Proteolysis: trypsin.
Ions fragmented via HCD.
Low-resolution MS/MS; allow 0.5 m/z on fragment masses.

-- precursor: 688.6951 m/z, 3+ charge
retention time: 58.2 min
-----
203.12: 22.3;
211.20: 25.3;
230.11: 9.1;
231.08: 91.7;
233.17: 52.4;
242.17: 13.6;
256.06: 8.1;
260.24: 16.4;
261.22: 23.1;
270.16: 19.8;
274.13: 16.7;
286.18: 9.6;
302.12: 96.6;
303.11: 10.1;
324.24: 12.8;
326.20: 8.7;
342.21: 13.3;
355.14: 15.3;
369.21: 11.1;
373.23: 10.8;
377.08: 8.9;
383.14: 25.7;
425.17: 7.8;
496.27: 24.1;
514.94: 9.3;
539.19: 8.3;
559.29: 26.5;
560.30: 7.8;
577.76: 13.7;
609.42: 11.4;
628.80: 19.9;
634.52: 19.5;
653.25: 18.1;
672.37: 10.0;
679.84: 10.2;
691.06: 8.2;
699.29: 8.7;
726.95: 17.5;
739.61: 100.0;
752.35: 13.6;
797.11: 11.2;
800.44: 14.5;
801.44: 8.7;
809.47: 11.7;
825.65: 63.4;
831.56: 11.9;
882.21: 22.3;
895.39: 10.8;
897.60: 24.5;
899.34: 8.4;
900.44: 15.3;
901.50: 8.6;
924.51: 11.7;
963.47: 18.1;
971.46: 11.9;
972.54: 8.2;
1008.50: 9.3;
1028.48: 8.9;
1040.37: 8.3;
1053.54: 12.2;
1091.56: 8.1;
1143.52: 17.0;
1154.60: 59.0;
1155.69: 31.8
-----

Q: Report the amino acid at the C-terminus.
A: Lysine [K].

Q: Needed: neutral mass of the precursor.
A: Taking the proton mass 1.00728 off the m/z and then multiplying by 3 gives 2063.063 Da.

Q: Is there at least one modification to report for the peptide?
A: The answer is no.

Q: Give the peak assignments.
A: 260.24: y2; 373.23: y3; 672.37: y5; 809.47: y6; 924.51: y7; 1053.54: y8; 1154.60: y9; 577.76: y9^2+; 634.52: y10^2+; 691.06: y11^2+; 739.61: y12^2+; 797.11: y13^2+; 825.65: y14^2+; 882.21: y15^2+; 231.08: b2; 302.12: b3; 242.17: y2-H2O; 203.12: a2; 274.13: a3; 559.29: y4 or a6; 1155.69: y9 13C

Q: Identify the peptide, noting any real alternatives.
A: DDALGDPLITEDHIWLLK
Est. probability: 99%
Close rivals: none in contention

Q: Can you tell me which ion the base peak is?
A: m/z 739.61 is due to y12^2+, that is, the last 12 residues (PLITEDHIWLLK), charge 2+.

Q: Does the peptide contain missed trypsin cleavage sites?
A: None present.

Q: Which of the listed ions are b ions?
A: b2 and b3.

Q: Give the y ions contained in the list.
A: y2, y3, y5, y6, y7, y8, y9, y10, y11, y12, y13, y14 and y15.